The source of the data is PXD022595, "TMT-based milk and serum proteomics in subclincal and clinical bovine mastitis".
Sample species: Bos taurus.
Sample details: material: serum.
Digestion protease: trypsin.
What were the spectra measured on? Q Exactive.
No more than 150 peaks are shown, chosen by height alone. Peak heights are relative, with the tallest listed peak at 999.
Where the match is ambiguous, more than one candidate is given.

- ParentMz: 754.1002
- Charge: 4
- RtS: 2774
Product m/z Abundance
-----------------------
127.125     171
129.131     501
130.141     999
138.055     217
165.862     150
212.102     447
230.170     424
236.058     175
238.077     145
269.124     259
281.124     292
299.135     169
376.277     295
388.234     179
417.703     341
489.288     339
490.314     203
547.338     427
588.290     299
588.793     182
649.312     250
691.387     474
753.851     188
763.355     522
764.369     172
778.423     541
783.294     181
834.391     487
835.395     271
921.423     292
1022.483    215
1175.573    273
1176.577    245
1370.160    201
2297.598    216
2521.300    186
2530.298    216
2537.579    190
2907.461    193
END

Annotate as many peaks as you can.
127.125,reporter
129.131,reporter
130.141,reporter
212.102,int PN
230.170,cleaved tag
269.124,int PGN
281.124,int PNS-H2O
299.135,int PNS
376.277,y1
388.234,b2
489.288,b3
490.314,y2
547.338,y3
588.290,y10^2+
588.793,y10^2+ isotope
649.312,b4
691.387,y5
763.355,b5
778.423,y6
834.391,b6
835.395,b6 isotope
921.423,b7
1022.483,b8
1175.573,y10
1176.577,y10 isotope

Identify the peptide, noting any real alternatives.
(tmt)-SATC(cam)NASTQSSEPNSSPGNESGSGNK(tmt) 99%

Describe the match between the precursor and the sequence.
The mass error is -0.5 ppm, as the calculated m/z is 754.1006.

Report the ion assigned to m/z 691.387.
mz=691.387; ion=y5; description=the last 5 residues (GSGNK), charge 1+